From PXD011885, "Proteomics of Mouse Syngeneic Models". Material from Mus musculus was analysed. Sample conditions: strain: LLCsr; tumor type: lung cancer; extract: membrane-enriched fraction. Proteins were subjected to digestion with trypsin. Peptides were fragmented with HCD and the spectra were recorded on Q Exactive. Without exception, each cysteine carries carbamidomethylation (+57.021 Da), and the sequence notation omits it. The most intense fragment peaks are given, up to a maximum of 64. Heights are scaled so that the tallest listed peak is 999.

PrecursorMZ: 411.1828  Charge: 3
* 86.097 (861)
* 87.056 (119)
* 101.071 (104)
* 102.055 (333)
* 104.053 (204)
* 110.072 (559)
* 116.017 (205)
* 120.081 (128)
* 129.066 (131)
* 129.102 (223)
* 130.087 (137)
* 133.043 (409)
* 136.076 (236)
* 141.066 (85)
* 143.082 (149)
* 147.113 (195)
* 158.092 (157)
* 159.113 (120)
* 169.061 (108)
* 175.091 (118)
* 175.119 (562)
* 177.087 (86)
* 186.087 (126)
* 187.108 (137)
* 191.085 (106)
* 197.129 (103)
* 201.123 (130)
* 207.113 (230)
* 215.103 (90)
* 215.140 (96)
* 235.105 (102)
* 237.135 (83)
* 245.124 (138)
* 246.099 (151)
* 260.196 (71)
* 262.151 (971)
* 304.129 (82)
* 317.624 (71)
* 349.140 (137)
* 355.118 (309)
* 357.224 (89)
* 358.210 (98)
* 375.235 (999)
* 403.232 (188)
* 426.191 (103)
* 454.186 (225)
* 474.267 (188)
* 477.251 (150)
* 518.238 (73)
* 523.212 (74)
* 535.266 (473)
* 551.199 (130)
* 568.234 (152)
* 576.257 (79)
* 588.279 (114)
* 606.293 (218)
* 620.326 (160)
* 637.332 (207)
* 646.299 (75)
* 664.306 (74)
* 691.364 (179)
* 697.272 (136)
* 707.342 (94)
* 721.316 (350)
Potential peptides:
#1 GCHVNECLSR (confidence 99%)
Mods: only the fixed ones
Error: +2.6 ppm
Bonds covered: 7 of 9
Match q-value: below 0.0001
Protein: Prolow-density lipoprotein receptor-related protein 1 (Lrp1, Q91ZX7)
Position in protein: 2939-2948
Taxon: Mus musculus
Peak assignments: 86.10 imm L/I; 87.06 imm N; 102.06 imm E; 110.07 imm H; 133.04 imm C(cam); 158.09 y1-NH3; 175.12 y1; 201.12 internal LS; 237.14 internal HV; 245.12 y2-NH3; 262.15 y2; 349.14 b6 2+; 355.12 b3; 357.22 y3-H2O; 358.21 y3-NH3; 375.24 y3; 426.19 a4; 454.19 b4; 518.24 y4-NH3; 535.27 y4; 551.20 b5-NH3; 568.23 b5; 646.30 y5-H2O; 664.31 y5; 697.27 b6